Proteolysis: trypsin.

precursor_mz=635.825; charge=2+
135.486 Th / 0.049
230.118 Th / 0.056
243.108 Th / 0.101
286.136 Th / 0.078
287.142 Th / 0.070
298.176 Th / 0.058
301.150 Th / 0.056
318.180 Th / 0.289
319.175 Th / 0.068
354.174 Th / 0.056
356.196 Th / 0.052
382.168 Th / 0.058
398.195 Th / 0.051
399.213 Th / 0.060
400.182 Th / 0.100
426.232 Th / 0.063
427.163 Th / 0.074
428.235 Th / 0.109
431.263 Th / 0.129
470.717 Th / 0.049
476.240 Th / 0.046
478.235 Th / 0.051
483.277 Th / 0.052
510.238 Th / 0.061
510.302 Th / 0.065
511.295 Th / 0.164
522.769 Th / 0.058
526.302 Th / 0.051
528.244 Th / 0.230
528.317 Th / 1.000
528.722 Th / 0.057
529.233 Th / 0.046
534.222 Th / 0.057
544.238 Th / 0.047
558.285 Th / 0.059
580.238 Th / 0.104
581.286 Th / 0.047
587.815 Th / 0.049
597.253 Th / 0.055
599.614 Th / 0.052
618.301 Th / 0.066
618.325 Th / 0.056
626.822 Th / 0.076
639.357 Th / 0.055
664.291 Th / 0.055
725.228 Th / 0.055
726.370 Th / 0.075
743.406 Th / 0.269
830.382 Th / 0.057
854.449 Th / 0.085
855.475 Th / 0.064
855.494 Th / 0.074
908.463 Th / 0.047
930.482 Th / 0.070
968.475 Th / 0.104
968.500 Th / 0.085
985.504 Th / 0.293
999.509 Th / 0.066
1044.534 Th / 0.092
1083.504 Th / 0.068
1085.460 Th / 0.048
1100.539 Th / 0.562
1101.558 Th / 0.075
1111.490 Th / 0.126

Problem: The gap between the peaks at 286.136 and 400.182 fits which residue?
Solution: A difference of 114.046 is observed; it matches asparagine (N), residue mass 114.043.

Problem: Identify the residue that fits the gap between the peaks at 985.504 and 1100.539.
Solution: Measured gap 115.035 versus residue mass 115.027: a match to aspartate (D).

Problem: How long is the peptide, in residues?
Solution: Residue count: 11.

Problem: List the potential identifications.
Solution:
  [Carbamidomethyl]-IDNQSQPLGNK (prob. 90%)

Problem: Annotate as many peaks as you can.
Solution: {"internal-NQ": 243.11, "b2": 286.14, "y3-NH3": 301.15, "y3": 318.18, "b3-H2O": 382.17, "b3": 400.18, "y4": 431.26, "b4-H2O": 510.24, "y5-NH3": 511.30, "b4": 528.24, "y5": 528.32, "precursor-H2O++": 626.82, "y6-NH3": 639.36, "y7-NH3": 726.37, "y7": 743.41, "y8-NH3": 854.45, "y9-NH3": 968.48, "y9": 985.50, "y10-NH3": 1083.50, "y10": 1100.54}